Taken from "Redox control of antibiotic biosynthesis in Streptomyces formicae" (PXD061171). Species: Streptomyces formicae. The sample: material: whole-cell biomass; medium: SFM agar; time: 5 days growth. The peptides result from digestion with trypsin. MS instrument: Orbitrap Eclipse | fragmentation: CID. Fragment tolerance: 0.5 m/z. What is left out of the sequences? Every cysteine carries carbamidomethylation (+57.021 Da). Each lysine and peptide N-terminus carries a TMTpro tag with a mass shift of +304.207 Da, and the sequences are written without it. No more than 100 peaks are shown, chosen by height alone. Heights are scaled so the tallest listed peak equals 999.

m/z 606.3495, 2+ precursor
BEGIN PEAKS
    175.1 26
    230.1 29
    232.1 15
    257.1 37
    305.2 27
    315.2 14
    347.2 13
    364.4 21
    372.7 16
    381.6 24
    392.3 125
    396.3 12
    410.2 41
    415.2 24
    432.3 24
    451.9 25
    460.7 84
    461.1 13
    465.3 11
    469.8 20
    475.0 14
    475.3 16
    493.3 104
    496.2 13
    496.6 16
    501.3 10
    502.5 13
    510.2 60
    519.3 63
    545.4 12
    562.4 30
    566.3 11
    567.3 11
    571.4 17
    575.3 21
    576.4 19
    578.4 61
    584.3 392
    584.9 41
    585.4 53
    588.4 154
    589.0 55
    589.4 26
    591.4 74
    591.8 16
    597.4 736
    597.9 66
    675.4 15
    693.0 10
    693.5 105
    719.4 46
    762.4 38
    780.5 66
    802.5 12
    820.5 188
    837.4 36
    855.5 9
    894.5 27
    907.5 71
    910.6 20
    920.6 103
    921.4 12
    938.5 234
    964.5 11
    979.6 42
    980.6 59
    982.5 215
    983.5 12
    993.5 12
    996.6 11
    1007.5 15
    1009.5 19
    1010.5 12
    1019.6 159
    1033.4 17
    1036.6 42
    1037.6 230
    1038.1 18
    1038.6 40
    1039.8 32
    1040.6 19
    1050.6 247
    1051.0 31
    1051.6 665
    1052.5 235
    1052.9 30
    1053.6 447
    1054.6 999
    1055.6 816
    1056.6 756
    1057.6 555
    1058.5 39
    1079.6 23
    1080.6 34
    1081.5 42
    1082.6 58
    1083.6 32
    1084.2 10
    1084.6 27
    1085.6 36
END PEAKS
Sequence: STISSGTVR (0.99)
Mods: only the fixed ones
Molecular formula: C44[13C]7H91N13[15N]2O18
Calculated monoisotopic mass: 1210.6842 Da
Intensity explained: 27%
Bond coverage: 7 of 8
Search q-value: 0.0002
Taxon: Streptomyces formicae
Annotated peaks: y1+ = 175.1, y4+ = 432.3, y5+ = 519.3, y7+ = 719.4, y8+ = 820.5, b1+ = 392.3, b2+ = 493.3, b4+ = 693.5, b5+ = 780.5, b6+ = 837.4, b7+ = 938.5, b8+ = 1037.6, y2-NH3+ = 257.1, y4-NH3+ = 415.2, b3-H2O+ = 588.4, b5-H2O+ = 762.4, b7-H2O+ = 920.6, b8-H2O+ = 1019.6, a1+ = 364.4, a3+ = 578.4, prec-H2O++ = 597.4, b7-H2O+ M+1 = 921.4